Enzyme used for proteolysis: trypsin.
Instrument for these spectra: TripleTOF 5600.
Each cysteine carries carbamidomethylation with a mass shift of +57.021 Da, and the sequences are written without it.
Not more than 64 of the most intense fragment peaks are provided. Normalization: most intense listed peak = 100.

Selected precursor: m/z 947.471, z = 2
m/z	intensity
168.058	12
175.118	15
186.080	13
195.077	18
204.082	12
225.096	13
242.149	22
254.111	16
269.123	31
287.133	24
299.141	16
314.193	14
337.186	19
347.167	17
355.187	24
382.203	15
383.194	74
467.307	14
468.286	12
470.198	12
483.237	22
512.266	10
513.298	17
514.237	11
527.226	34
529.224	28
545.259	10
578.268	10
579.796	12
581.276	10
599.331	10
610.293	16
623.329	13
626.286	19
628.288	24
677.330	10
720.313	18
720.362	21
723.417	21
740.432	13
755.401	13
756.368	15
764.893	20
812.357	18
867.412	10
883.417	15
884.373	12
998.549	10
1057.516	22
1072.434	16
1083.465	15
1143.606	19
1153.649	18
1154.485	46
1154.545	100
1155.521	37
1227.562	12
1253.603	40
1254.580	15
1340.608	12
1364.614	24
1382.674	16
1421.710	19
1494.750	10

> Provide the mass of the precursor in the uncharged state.
That works out to 1892.927 Da: (m/z − 1.00728) × 2.

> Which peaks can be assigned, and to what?
y3 = 470.198; y4 = 527.226; y5 = 626.286; y7 = 812.357; y10²⁺ = 529.224; y11 = 1154.485; y12 = 1253.603; y14 = 1494.750; b3 = 287.133; b5 = 513.298; b7 = 740.432; y13-NH3 = 1364.614; b3-H2O = 269.123; b4-H2O = 382.203; b4-NH3 = 383.194; b7-NH3 = 723.417

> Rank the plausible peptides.
QGTLIQVPSSAGEVGCYK - 99%

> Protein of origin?
Reversion-inducing cysteine-rich protein with Kazal motifs (RECK, O95980), residues 539 to 556.